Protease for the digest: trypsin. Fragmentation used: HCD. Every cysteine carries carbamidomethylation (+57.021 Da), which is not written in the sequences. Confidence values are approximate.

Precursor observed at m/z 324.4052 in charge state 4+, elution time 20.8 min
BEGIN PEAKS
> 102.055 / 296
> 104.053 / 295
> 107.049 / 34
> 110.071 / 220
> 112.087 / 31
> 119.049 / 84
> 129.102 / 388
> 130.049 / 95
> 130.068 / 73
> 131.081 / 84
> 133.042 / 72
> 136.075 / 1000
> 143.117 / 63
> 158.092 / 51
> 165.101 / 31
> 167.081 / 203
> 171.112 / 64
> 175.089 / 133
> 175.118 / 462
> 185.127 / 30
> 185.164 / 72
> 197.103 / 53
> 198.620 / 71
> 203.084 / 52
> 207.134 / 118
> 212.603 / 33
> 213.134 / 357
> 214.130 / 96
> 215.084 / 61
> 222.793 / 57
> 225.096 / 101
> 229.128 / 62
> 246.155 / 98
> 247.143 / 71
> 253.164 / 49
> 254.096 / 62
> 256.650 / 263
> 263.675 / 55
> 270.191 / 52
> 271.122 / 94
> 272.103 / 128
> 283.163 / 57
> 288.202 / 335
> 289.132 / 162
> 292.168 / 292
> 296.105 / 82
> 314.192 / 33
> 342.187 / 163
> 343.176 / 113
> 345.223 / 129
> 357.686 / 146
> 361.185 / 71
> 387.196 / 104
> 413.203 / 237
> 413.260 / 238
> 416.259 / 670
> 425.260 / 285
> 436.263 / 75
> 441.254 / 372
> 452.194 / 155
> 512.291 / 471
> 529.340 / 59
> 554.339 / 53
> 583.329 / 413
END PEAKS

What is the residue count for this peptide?
Its length is 10 residues.

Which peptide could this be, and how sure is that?
KCYEMASHLR
Conf.: 99%

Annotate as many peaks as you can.
* 136.075 = imm(Y)
* 512.291 = y4
* 175.118 = y1
* 583.329 = y5
* 213.134 = y3²⁺
* 288.202 = y2
* 102.055 = imm(E)
* 104.053 = imm(M)
* 292.168 = y5²⁺
* 425.260 = y3
* 256.650 = y4²⁺
* 413.203 = y7-H2O²⁺
* 110.071 = imm(H)
* 289.132 = b2
* 452.194 = b3
* 357.686 = y6²⁺
* 175.089 = MA-CO internal
* 272.103 = b2-NH3
* 225.096 = SH internal
* 271.122 = b2-H2O
* 133.042 = imm(C(cam))
* 283.163 = y5-H2O²⁺
* 197.103 = SH-CO internal
* 270.191 = y2-H2O
* 203.084 = MA internal
* 158.092 = y1-NH3
* 112.087 = imm(R-NH3)

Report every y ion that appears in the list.
y1, y2, y3, y4, y5 and y6.

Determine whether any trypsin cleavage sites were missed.
Missed cleavage count: 1; located after K1.

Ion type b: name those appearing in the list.
b2 and b3.

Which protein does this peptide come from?
Profilin-1 (PFN1, P07737), residues 127 to 136.